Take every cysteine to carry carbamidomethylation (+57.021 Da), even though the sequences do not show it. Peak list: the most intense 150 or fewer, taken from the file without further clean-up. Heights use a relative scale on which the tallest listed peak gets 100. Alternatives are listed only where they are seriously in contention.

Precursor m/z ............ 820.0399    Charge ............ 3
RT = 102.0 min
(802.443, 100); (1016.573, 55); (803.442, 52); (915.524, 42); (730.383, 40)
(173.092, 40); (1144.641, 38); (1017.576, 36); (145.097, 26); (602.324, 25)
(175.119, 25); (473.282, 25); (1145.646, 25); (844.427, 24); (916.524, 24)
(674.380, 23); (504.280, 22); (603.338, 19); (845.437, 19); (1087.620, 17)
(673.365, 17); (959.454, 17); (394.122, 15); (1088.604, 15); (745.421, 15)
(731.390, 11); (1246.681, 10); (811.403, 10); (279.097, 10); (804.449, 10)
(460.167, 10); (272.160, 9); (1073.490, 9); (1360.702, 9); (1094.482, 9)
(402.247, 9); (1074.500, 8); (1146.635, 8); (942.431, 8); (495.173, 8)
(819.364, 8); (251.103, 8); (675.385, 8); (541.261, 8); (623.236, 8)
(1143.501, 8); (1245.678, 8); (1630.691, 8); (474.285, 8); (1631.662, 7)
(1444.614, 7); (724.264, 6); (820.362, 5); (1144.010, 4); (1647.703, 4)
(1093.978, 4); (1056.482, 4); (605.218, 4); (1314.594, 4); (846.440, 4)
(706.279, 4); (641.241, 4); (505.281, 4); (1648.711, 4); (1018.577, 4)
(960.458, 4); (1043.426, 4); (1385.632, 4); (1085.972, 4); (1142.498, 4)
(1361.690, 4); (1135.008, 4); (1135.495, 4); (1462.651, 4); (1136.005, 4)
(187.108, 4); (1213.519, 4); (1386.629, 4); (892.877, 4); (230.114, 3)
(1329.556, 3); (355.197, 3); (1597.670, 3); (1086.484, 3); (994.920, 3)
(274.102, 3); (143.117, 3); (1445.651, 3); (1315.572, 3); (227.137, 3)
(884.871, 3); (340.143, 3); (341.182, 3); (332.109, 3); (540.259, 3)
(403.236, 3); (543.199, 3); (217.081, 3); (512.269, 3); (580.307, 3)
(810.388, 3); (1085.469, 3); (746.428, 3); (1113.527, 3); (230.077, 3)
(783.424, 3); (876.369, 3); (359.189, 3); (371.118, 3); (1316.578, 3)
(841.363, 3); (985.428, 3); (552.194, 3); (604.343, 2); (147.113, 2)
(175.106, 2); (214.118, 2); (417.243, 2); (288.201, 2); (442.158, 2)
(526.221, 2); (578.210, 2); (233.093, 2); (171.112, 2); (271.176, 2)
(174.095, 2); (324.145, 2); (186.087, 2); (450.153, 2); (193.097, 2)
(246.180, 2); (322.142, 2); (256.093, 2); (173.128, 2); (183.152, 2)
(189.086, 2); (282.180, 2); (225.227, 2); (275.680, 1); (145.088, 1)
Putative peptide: TAVSLMAHWDSDANDNGAEANLR
Match confidence: 99%
Not ruled out: nothing close
Modified residues: none
Molecular formula: C101H156N32O38S
Mass error: -0.0 ppm
Intensity explained: 36%
Bond coverage: 16 of 22
From protein: Citrate synthase (B9G79_15575, A0A1Z3NBN3)
Protein positions: 103-125
Species: Bdellovibrio bacteriovorus
Neutral mass: 2457.098 Da
Labelled peaks:
* 145.10 = a_2
* 173.09 = b_2
* 174.10 = b_2+i
* 175.12 = y_1
* 256.09 = internal SDA-18
* 271.18 = y_2-17
* 272.16 = b_3
* 274.10 = internal SDA
* 288.20 = y_2
* 340.14 = internal MAH
* 341.18 = b_4-18
* 359.19 = b_4
* 402.25 = y_3
* 473.28 = y_4
* 474.29 = y_4+i
* 526.22 = internal MAHW
* 602.32 = y_5
* 673.37 = y_6
* 730.38 = y_7
* 731.39 = y_7+i
* 811.40 = b_8
* 844.43 = y_8
* 845.44 = y_8+i
* 846.44 = y_8+2i
* 884.87 = b_17-17(2+)
* 892.88 = y_16(2+)
* 942.43 = y_9-17
* 959.45 = y_9
* 960.46 = y_9+i
* 1056.48 = y_10-17
* 1073.49 = y_10
* 1074.50 = y_10+i
* 1085.47 = y_20-17(2+)
* 1085.97 = y_20-17(2+)+i
* 1093.98 = y_20(2+)
* 1094.48 = y_20(2+)+i
* 1135.01 = y_21-17(2+)
* 1142.50 = b_22(2+)
* 1143.50 = y_21(2+)
* 1144.01 = y_21(2+)+i
* 1314.59 = b_12
* 1329.56 = y_13-17
* 1385.63 = b_13
* 1386.63 = b_13+i
* 1444.61 = y_14-17
* 1597.67 = b_15-17
* 1630.69 = y_15-17
* 1647.70 = y_15
* 1648.71 = y_15+i

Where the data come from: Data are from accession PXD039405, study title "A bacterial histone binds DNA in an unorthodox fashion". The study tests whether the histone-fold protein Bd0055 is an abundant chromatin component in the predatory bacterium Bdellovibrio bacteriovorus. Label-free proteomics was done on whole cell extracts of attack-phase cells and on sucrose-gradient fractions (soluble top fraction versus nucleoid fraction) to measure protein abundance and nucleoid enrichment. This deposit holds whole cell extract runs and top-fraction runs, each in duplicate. Sample conditions: organism: Bdellovibrio bacteriovorus; material: cells; extract: whole cell extract; method: Q Exactive, HCD, 120 min gradient. The peptides come from proteins digested with trypsin. The peptide ions were fragmented by HCD.